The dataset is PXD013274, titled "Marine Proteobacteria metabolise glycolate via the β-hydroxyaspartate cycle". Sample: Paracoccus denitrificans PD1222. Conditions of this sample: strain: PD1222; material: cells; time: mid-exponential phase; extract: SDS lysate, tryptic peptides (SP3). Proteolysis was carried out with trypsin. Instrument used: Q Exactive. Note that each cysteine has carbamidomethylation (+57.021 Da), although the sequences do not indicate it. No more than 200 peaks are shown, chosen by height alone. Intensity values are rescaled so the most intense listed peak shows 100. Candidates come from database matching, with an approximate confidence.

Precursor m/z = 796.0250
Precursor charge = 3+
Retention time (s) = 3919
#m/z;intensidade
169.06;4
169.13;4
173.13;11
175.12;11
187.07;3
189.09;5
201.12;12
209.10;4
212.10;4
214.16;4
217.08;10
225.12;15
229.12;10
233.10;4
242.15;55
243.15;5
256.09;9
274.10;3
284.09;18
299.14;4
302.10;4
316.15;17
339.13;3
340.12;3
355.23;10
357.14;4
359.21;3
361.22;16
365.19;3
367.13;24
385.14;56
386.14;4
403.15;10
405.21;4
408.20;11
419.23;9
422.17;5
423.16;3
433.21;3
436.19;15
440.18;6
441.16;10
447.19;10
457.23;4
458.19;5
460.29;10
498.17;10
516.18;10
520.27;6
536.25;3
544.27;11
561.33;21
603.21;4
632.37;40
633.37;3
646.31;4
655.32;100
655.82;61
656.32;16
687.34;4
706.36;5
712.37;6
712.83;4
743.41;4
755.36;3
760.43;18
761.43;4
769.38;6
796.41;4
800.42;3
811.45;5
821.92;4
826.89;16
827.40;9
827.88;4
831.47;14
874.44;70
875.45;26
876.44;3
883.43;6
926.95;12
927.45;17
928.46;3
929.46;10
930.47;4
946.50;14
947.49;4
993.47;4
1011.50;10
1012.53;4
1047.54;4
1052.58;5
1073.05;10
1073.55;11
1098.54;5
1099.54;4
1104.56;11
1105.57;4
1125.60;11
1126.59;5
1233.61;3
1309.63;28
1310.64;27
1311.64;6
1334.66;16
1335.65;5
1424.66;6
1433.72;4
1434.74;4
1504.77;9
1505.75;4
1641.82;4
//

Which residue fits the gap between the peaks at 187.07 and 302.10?
Observed 115.03, residue mass 115.03, matched to aspartate (D).

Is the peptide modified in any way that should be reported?
No reportable modification.

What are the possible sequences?
1. EGDTMSLDIDPNSHPAWTGGSAK | confident, 99%

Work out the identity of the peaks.
655.32 (y13++), 874.44 (y9), 655.82 (y13++ iso1), 385.14 (b4-H2O), 1309.63 (y13), 1310.64 (y13 iso1), 875.45 (y9 iso1), 284.09 (b3-H2O), 927.45 (y18++ iso1), 316.15 (internal SLD), 826.89 (y16++), 656.32 (y13++ iso2), 436.19 (internal PNSH), 201.12 (y2-NH3), 926.95 (y18++), 516.18 (b5-H2O), 1011.50 (y10), 217.08 (internal DT), 229.12 (internal LD), 403.15 (b4), 447.19 (internal MSLD), 419.23 (y5), 1311.64 (y13 iso2), 769.38 (y15++), 883.43 (y17++), 1424.66 (y14), 520.27 (y6), 1098.54 (y11), 706.36 (y7), 189.09 (internal DT-CO), 212.10 (internal PN), 233.10 (internal TM), 169.06 (b2-H2O), 603.21 (b6-H2O), 302.10 (b3), 712.83 (y14++), 299.14 (internal PNS), 386.14 (b4-H2O iso1), 646.31 (y13-H2O++), 1099.54 (y11 iso1), 274.10 (a3), 187.07 (b2)
Likely co-fragmented peptide: LQLYQVHAVTEGTDAQATVSVR (3+), giving 175.12 (y1), 242.15 (b2), 355.23 (b3), 361.22 (y3), 460.29 (y4), 561.33 (y5), 632.37 (y6), 760.43 (y7), 831.47 (y8), 946.50 (y9), 1047.54 (y10), 1104.56 (y11), 1233.61 (y12), 1334.66 (y13), 1433.72 (y14), 1504.77 (y15), 1641.82 (y16)